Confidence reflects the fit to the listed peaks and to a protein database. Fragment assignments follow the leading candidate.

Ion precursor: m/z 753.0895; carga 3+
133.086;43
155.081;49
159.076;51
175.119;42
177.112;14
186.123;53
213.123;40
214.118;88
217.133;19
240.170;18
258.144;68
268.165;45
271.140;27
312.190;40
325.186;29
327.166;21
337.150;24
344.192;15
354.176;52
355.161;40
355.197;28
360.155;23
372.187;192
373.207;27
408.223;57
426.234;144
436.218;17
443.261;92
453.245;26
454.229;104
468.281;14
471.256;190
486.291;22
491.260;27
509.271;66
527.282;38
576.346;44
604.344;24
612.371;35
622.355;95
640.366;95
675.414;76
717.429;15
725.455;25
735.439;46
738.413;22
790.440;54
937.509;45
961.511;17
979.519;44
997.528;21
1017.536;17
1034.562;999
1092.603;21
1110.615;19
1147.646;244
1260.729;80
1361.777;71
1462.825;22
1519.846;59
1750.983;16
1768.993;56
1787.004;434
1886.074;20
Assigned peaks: 175.119 = y1 +R | 576.346 = y5 | 675.414 = y6 +V | 790.440 = y7 +D | 937.509 = y8 +F | 1034.562 = y9 +P | 1147.646 = y10 +I | 1260.729 = y11 +I | 1361.777 = y12 +T | 1462.825 = y13 +T | 1519.846 = y14 +G | 1787.004 = y17 +PGI | 1886.074 = y18 +V | 159.076 = b2 +TG | 258.144 = b3 +V | 372.187 = b4 +N | 471.256 = b5 +V | 738.413 = b8 +PGI | 997.528 = b11 +GTT | 1110.615 = b12 +I | 1017.536 = y9-17 | 509.271 = y9-17^2 | 622.355 = y11-17^2 | 1768.993 = y17-18 | 354.176 = b4-18 | 355.161 = b4-17 | 453.245 = b5-18 | 454.229 = b5-17 | 979.519 = b11-18 | 1092.603 = b12-18 | 344.192 = a4 | 443.261 = a5 | 155.081 = internal-PG | 186.123 = internal-VN-28 | 214.118 = internal-VN | 268.165 = internal-PGI | 271.140 = internal-GVN | 325.186 = internal-PGIG | 360.155 = internal-PFD | 373.207 = internal-IGTT | 426.234 = internal-PGIGT | 527.282 = internal-PGIGTT
Putative peptide: TGVNVPGIGTTIIPFDVTATKR
Probability correct: 99%
Lower-ranked matches: n/a
Modifications: none
Elemental formula: C101H169N27O31
Calculated monoisotopic mass: 2256.2478 Da
Explained intensity: 86%
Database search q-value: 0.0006
Organism: Synechocystis sp.

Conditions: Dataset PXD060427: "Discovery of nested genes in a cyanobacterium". Sample from Synechocystis sp. PCC 6803. High-density culture, rhamnose induction 24 h, bead lysis, DDM solubilisation, anti-FLAG M2 co-IP, FLAG peptide elution; Lys-C/trypsin digestion, StageTip cleanup; EASY-nLC 1200 C18 36 min gradient, Q Exactive HF DDA top7 HCD. Recorded for this sample: strain: PCC 6803; material: cells; genotype: wild type with plasmid pVZ322S expressing Slr1079-3xFLAG; treatment: bait: Slr1079-3xFLAG; time: 24 h after rhamnose induction; medium: CD medium (high-density cultivation); extract: anti-FLAG co-immunoprecipitation eluate. Digestion: trypsin. The mass spectrometer used for acquisition was Q Exactive HF. Charge deconvolution was applied to those fragments whose charge was readable.